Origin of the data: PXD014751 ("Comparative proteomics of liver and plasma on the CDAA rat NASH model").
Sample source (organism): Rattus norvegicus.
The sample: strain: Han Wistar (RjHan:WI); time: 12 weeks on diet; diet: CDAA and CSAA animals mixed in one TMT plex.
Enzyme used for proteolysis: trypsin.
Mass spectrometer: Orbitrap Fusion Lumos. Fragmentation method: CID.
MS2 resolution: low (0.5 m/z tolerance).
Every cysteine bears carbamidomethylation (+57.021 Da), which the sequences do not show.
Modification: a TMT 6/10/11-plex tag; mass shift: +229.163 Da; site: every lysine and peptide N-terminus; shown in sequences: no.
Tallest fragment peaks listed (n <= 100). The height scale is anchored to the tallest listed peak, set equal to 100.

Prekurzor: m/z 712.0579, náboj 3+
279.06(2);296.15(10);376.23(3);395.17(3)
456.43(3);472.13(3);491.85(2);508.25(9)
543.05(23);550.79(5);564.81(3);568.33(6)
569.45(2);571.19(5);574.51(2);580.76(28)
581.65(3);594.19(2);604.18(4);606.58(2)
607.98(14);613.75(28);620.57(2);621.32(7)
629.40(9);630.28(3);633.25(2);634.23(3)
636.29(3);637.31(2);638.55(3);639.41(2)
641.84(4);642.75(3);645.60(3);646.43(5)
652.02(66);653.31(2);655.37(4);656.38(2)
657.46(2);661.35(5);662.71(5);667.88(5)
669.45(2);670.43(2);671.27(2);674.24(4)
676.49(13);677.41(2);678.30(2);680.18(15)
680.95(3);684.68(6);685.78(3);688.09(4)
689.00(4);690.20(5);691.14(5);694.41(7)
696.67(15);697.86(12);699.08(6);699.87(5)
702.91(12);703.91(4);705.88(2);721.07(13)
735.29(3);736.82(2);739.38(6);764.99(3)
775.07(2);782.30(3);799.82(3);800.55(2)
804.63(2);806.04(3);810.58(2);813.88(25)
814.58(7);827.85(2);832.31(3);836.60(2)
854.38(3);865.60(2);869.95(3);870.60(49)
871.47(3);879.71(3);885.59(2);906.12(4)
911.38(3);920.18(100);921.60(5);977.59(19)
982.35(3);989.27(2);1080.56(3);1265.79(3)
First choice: AVVHTHLLNPEWLVNY
Conf.: high, 99%
Modifications: only the fixed ones
Formula: C98[13C]4H153N24[15N]O25
Error: -2.6 ppm
Matched intensity: 53%
Protein match: Clathrin heavy chain 1 (Cltc, P11442)
Residues: 639-654
Measured neutral mass: 2133.152 Da
Matched peaks: y2 (296.15), y3 (395.17), y4 (508.25), y5 (694.41), b4 (636.29), b9²⁺ (607.98), b11²⁺ (721.07), b12²⁺ (813.88), b12³⁺ (543.05), b13²⁺ (870.60), b13³⁺ (580.76), b14²⁺ (920.18), b14³⁺ (613.75), b15³⁺ (652.02), y5-H2O (676.49)